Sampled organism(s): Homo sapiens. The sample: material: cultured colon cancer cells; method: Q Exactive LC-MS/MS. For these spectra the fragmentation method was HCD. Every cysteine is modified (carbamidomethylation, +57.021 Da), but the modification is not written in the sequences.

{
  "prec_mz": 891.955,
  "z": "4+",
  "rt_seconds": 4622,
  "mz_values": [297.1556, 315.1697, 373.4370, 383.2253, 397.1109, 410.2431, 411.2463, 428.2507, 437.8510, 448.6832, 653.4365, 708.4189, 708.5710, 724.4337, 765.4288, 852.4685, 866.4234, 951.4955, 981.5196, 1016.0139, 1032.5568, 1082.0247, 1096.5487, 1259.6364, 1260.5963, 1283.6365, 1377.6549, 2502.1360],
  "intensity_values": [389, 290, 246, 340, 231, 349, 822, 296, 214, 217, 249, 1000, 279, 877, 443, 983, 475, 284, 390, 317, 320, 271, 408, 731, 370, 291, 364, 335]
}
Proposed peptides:
#1 IGGSILASLSTFQQMWISKQEYDESGPSIVHR 0.90
Chemical formula: C158H246N42O50S
Calculated mass: 3563.7719 Da
Precursor neutral mass: 3563.791 Da
Order not fixed by the main ion series: I1-S4, L6-M15, W16-I17, S18-Y22, P27-I29, V30-R32
Peak assignments: {"b4-H2O": 297.1556, "b4": 315.1697, "y7 2+": 383.2253, "b5-H2O": 410.2431, "y3": 411.2463, "b5": 428.2507, "y6": 708.4189, "y7": 765.4288, "y8": 852.4685, "y15 2+": 866.4234, "y9": 981.5196, "y17 2+": 1016.0139, "y10": 1096.5487, "b23-H2O 2+": 1283.6365}